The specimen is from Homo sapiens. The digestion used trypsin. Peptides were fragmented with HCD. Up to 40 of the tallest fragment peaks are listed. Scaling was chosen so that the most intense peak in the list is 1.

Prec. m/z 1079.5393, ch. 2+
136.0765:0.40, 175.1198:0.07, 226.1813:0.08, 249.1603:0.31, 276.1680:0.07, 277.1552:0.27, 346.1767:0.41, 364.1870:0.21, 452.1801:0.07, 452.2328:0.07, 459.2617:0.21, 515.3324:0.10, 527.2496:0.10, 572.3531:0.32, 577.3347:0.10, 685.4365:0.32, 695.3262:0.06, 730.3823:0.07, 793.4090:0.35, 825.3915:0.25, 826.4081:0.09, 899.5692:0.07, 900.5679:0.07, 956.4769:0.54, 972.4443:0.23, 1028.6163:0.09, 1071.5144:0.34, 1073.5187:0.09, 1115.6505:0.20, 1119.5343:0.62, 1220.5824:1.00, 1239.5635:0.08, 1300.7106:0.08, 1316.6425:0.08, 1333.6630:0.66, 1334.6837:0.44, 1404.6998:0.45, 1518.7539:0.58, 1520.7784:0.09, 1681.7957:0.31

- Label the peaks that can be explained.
  175.1198 [y1 +R], 276.1680 [y2 +T], 577.3347 [y5 +TTV], 793.4090 [y7 +SE], 956.4769 [y8 +Y], 1119.5343 [y9 +Y], 1220.5824 [y10 +T], 1333.6630 [y11 +L], 1404.6998 [y12 +A], 1518.7539 [y13 +N], 1681.7957 [y14 +Y], 277.1552 [b2 +YL], 364.1870 [b3 +S], 1316.6425 [y11-NH3], 346.1767 [b3-H2O], 459.2617 [b4-H2O], 249.1603 [a2], 136.0765 [immonium Y]

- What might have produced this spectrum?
  YLSLYNALTYYSETTVTR
Confidence: firm, 99%
Other contenders: none

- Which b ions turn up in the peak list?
  b2 and b3.